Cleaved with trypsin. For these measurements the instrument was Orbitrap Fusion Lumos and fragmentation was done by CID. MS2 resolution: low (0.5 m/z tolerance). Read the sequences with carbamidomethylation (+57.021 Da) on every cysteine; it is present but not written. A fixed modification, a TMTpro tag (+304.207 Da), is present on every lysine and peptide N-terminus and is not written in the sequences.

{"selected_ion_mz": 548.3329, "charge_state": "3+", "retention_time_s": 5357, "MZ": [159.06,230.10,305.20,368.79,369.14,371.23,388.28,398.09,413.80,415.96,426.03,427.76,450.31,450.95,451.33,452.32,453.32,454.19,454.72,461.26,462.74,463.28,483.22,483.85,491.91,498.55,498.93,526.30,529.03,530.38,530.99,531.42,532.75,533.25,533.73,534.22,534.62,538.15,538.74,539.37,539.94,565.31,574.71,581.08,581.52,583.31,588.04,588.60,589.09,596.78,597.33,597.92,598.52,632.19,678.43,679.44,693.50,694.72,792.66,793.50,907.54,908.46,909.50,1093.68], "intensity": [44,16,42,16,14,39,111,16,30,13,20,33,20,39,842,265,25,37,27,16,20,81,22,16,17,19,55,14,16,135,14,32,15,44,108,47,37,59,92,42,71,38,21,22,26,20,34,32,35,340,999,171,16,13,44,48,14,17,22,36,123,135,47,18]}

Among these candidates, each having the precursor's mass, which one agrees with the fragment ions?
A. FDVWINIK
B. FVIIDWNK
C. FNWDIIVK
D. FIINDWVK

FIINDWVK, listed as D.

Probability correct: 0.99
Annotation:
  451.33 y1
  483.22 y5++
  565.31 b2
  678.43 b3
  907.54 b5
  454.19 b5++
  597.33 b7++
  538.74 b6-H2O++ or b6-NH3++
  159.06 imm W